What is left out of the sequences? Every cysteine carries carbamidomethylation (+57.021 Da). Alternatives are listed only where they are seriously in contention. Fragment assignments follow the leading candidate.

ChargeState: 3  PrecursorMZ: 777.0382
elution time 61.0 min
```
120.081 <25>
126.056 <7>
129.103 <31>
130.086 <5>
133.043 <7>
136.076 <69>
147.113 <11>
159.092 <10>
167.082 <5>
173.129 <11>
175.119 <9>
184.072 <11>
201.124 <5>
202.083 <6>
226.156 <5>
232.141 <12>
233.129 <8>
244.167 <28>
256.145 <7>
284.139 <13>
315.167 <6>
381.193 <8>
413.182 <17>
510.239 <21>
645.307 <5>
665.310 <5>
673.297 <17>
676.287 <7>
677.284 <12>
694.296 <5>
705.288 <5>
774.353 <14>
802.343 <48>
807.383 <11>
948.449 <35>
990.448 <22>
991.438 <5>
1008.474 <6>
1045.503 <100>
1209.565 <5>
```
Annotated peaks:
147.11  y1 +K
244.17  y2 +P
665.31  y5 +EYE
948.45  y7 +PW
1045.50  y8 +P
694.30  b6
807.38  b7 +I
129.10  y1-H2O
130.09  y1-NH3
226.16  y2-H2O
676.29  b6-H2O
990.45  b9-H2O
991.44  b9-NH3
133.04  a1
173.13  int. SI-CO
184.07  int. NS-H2O
201.12  int. SI
202.08  int. NS
256.15  int. PW-CO
284.14  int. PW
315.17  int. SIN
381.19  int. PPW
413.18  int. PWE
510.24  int. PPWE
673.30  int. PPWEY
705.29  int. PWEYE
802.34  int. PPWEYE
120.08  immonium F
136.08  immonium Y
159.09  immonium W
Putative peptide: CKGNFSINSIYPPWEYEPK (90%)
Mods: only the fixed ones; Formula: C108H153N25O31S; Error: +1.8 ppm; Intensity explained: 87%; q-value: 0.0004; Precursor neutral mass: 2328.093 Da; Order not fixed by the main ion series: C1-S6, N8-Y11, P13-W14, E15-E17

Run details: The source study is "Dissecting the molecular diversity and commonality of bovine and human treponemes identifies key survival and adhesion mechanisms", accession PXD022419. Cell pellets lysed in SDS/DTT with heating and sonication, FASP digestion with trypsin, desalted; nanoLC on a 50 cm C18 column with a 90 min gradient; Q Exactive data-dependent top-10 HCD. Cleaved with trypsin. The experiment used Q Exactive as its mass spectrometer.